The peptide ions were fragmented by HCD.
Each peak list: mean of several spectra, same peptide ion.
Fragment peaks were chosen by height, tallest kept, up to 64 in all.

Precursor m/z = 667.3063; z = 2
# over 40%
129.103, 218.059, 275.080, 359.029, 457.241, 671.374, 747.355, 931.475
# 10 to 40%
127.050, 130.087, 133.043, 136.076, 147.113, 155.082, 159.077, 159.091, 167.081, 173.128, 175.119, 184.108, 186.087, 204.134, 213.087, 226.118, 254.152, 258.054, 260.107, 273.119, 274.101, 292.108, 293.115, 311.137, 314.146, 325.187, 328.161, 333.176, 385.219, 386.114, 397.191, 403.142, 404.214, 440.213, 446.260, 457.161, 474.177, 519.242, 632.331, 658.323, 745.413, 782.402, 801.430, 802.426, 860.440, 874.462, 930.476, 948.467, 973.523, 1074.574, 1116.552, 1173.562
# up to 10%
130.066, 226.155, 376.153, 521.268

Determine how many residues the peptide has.
Number of residues: 13.

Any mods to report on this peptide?
Yes, it is modified: carbamidomethylation on C1.

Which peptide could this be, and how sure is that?
C[Carbamidomethyl]GGQALDLDAEGK, probability 0.99

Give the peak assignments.
129.10 -> y1-H2O; 130.09 -> y1-NH3; 133.04 -> a1; 147.11 -> y1; 186.09 -> internal GQ; 204.13 -> y2; 218.06 -> b2; 275.08 -> b3; 314.15 -> internal GGQA; 333.18 -> y3; 386.11 -> b4-NH3; 403.14 -> b4; 404.21 -> y4; 457.24 -> y9-H2O 2+; 474.18 -> b5; 519.24 -> y5; 521.27 -> y10-H2O 2+; 632.33 -> y6; 747.36 -> y7; 860.44 -> y8; 931.48 -> y9; 1116.55 -> y11; 1173.56 -> y12

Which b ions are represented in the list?
b2, b3, b4 and b5.

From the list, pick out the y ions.
y1, y2, y3, y4, y5, y6, y7, y8, y9, y11 and y12.